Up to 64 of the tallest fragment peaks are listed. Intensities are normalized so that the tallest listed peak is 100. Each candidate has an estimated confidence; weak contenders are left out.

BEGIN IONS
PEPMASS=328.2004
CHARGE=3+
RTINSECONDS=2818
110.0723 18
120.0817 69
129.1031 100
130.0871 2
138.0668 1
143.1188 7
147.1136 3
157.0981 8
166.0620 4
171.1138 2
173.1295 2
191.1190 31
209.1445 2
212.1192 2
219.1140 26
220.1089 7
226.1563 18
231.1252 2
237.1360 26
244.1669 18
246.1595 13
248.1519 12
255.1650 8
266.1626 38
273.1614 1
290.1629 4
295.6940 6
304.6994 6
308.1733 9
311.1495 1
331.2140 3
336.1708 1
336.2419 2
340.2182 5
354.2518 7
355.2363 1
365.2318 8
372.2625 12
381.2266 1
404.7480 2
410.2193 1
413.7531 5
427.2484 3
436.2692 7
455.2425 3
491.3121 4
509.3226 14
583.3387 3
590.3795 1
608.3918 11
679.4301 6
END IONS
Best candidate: GVFAVHKPK (confidence 99%)
Elemental formula: C47H75N13O10
Calculated monoisotopic mass: 981.5760 Da
Mass error: +3.4 ppm
Source protein: Pseudouridylate synthase TRUB1 (TRUB1, Q8WWH5)
Residues: 70-78
Species: Homo sapiens
Measured neutral mass: 981.579 Da
Assignments: {"H immonium": 110.0723, "F immonium": 120.0817, "a2": 129.1031, "y1-NH3": 130.0871, "internal AV-CO": 143.1188, "y1": 147.1136, "b2": 157.0981, "internal AV": 171.1138, "internal FA-CO": 191.1190, "internal FA": 219.1140, "y2-H2O": 226.1563, "internal VH": 237.1360, "y2": 244.1669, "y4++": 255.1650, "internal HK": 266.1626, "y5++": 304.6994, "internal AVH": 308.1733, "y6++": 340.2182, "y3-H2O": 354.2518, "y3-NH3": 355.2363, "internal VHK": 365.2318, "y3": 372.2625, "y7++": 413.7531, "internal AVHK": 436.2692, "internal FAVH": 455.2425, "y4-H2O": 491.3121, "y4": 509.3226, "y5": 608.3918, "y6": 679.4301}

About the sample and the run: This sample is of Homo sapiens origin. Fragmentation by HCD.